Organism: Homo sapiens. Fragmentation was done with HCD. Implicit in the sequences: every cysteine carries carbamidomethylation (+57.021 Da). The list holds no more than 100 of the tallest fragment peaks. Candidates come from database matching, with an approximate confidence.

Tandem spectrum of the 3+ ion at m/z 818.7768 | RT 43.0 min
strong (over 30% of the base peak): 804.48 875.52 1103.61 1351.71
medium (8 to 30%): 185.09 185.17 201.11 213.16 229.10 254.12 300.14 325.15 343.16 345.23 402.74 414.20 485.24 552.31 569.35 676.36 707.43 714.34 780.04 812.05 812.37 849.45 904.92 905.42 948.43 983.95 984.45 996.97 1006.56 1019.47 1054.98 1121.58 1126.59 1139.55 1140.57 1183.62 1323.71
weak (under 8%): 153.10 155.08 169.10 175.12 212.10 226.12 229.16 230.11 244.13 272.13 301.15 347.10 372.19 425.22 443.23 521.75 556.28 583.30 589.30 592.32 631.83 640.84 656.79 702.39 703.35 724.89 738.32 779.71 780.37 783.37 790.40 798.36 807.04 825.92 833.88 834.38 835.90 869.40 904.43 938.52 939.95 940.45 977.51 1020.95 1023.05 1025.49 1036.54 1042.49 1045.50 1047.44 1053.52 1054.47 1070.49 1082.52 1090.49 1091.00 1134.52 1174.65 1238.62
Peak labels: 155.08 [internal PG], 169.10 [internal PA], 185.17 [a2+], 201.11 [internal PM-CO], 213.16 [b2+], 226.12 [internal GPA], 229.10 [internal PM], 229.16 [y2+], 300.14 [internal APM], 343.16 [internal STGP], 402.74 [y8++], 552.31 [y11++], 569.35 [b5+], 583.30 [b12-H2O++], 592.32 [b12++], 631.83 [b13-H2O++], 640.84 [b13++], 676.36 [b14++], 707.43 [y7+], 724.89 [b15++], 790.40 [b16++], 804.48 [y8+], 825.92 [b17++], 875.52 [y9+], 938.52 [b9+], 1006.56 [y10+], 1036.54 [b21++], 1103.61 [y11+], 1121.58 [y23++], 1126.59 [b11+], 1174.65 [y12+], 1183.62 [b12+], 1323.71 [a14+], 1351.71 [b14+]
Best candidate: IVAERPGTNSTGPAPMAPPRAPGPL, firm, 99%
Mods: none
Precursor mass error: +9.6 ppm
Bonds covered: 13 of 24
From protein: Transcription intermediary factor 1-beta (TRIM28, Q13263)
Measured neutral mass: 2453.309 Da